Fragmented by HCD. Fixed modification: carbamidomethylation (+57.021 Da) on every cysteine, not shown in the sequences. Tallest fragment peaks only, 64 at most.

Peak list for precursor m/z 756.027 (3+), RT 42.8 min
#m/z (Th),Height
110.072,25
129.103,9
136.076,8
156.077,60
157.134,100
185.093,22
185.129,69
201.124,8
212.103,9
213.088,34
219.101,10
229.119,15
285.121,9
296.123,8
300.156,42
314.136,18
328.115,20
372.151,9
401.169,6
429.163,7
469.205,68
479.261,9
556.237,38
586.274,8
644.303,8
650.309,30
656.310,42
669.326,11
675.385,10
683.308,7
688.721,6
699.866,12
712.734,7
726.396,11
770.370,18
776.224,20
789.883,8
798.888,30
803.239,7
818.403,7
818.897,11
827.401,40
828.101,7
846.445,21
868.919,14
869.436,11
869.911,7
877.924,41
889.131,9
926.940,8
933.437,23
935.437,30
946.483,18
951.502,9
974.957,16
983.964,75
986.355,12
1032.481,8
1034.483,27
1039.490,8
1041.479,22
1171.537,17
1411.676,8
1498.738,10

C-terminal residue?
H (histidine).

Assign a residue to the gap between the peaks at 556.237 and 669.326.
The residue mass of leucine or isoleucine (L/I) is 113.084, which matches the gap of 113.089.

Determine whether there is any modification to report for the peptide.
Nope.

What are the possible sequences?
ALDPDTGPNTLHTYTLSPSEH
Estimated confidence: high

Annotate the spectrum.
Imm-H: 110.072
Imm-Y: 136.076
y1: 156.077
a2: 157.134
internal-SP: 185.093
b2: 185.129
internal-LS: 201.124
internal-PN: 212.103
internal-DP: 213.088
internal-LD: 229.119
y2: 285.121
internal-PDT-H2O: 296.123
b3: 300.156
internal-PDT: 314.136
internal-DPD: 328.115
y3: 372.151
internal-SPSE: 401.169
internal-DPDT: 429.163
y4: 469.205
y5: 556.237
y10^2+: 586.274
y18^3+: 656.310
y6: 669.326
y7: 770.370
y14-H2O^2+: 789.883
y14^2+: 798.888
y15^2+: 827.401
y16-H2O^2+: 868.919
y16^2+: 877.924
y8: 933.437
y17^2+: 935.437
y18-H2O^2+: 974.957
y18^2+: 983.964
y19-H2O^2+: 1032.481
y9: 1034.483
y19^2+: 1041.479
y10: 1171.537